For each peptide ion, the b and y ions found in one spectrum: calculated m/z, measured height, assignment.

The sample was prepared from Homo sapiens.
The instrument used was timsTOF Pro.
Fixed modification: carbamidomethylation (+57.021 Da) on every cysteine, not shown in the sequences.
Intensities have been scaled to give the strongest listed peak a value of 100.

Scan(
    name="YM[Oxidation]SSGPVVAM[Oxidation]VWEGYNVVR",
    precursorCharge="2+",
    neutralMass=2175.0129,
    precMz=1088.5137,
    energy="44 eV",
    msms={311.106: (49, "b2+"), 398.138: (55, "b3+"), 485.170: (89, "b4+"), 487.299: (100, "y4+"), 542.192: (67, "b5+"), 650.362: (73, "y5+"), 707.383: (17, "y6+"), 738.313: (27, "b7+"), 836.426: (60, "y7+"), 837.381: (77, "b8+"), 908.418: (67, "b9+"), 1022.505: (32, "y8+"), 1121.574: (67, "y9+"), 1154.522: (29, "b11+"), 1339.646: (55, "y11+"), 1438.715: (58, "y12+")}
)

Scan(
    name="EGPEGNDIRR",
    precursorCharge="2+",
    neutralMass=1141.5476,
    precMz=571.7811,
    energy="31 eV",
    msms={284.124: (14, "b3+"), 331.220: (33, "y2+"), 413.167: (38, "b4+"), 444.304: (100, "y3+"), 470.188: (52, "b5+"), 559.331: (30, "y4+"), 673.374: (15, "y5+"), 699.258: (44, "b7+"), 730.395: (32, "y6+"), 812.342: (13, "b8+"), 859.438: (47, "y7+"), 956.491: (20, "y8+"), 968.443: (40, "b9+"), 1013.512: (24, "y9+")}
)

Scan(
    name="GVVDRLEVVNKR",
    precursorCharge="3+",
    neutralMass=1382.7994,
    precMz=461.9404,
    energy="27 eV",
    msms={256.166: (10, "b3+"), 303.214: (4, "y2+"), 308.200: (2, "y5++"), 371.193: (12, "b4+"), 417.257: (24, "y3+"), 434.748: (10, "b8++"), 484.282: (10, "b9++"), 507.314: (29, "y8++"), 516.325: (12, "y4+"), 527.294: (9, "b5+"), 564.828: (31, "y9++"), 605.351: (20, "b11++"), 614.362: (100, "y10++"), 615.394: (10, "y5+"), 640.378: (8, "b6+"), 663.896: (11, "y11++"), 744.436: (4, "y6+"), 769.420: (14, "b7+"), 857.520: (5, "y7+"), 868.489: (10, "b8+")}
)

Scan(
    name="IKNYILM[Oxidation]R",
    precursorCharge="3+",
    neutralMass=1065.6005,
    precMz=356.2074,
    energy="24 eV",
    msms={242.186: (44, "b2+"), 322.154: (60, "y2+"), 356.229: (22, "b3+"), 373.234: (46, "b6++"), 435.238: (100, "y3+"), 477.266: (40, "y7++"), 519.293: (62, "b4+"), 548.323: (28, "y4+"), 711.386: (41, "y5+"), 825.429: (7, "y6+")}
)

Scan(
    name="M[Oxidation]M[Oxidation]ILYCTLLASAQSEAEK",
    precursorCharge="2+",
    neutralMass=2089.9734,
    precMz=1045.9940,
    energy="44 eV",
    msms={295.078: (33, "b2+"), 347.193: (100, "y3+"), 408.162: (48, "b3+"), 476.235: (12, "y4+"), 521.246: (42, "b4+"), 563.267: (43, "y5+"), 684.310: (37, "b5+"), 691.326: (22, "y6+"), 762.363: (41, "y7+"), 844.340: (12, "b6+"), 849.395: (38, "y8+"), 920.432: (20, "y9+"), 945.388: (30, "b7+"), 1033.516: (23, "y10+"), 1058.472: (6, "b8+"), 1146.600: (5, "y11+"), 1171.556: (12, "b9+"), 1242.593: (18, "b10+"), 1247.648: (6, "y12+"), 1400.662: (6, "b12+"), 1407.678: (5, "y13+"), 1570.742: (19, "y14+"), 1683.826: (11, "y15+")}
)